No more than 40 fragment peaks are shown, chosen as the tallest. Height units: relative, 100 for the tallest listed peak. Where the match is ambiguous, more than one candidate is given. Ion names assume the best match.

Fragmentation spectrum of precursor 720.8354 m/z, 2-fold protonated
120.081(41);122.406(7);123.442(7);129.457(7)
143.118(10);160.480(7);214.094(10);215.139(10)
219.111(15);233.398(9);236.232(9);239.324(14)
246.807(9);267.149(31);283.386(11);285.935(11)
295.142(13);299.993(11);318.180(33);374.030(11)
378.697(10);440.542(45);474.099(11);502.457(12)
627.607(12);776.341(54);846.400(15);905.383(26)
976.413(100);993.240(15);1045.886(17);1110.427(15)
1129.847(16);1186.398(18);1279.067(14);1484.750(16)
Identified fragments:
- 776.341: y8+
- 905.383: y9+ +E
- 976.413: y10+ +A
- 318.180: b3+ +VAF
- 143.118: a2+
- 120.081: Imm-F
Putative peptide: VAFFAEGADAEDAK
Certainty: very likely, 90%
PTMs: none | Theoretical neutral mass: 1439.6569 Da | Neutral mass: 1439.656 Da

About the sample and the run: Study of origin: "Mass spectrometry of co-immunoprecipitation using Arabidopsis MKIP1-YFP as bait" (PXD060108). Source organism: Arabidopsis thaliana. Experimental condition: strain: Col-0; extract: anti-YFP co-immunoprecipitate. Cleavage enzyme: trypsin. Analysis was carried out on Q Exactive. Processing: isotope clusters collapsed and converted to charge 1; other peaks left as measured.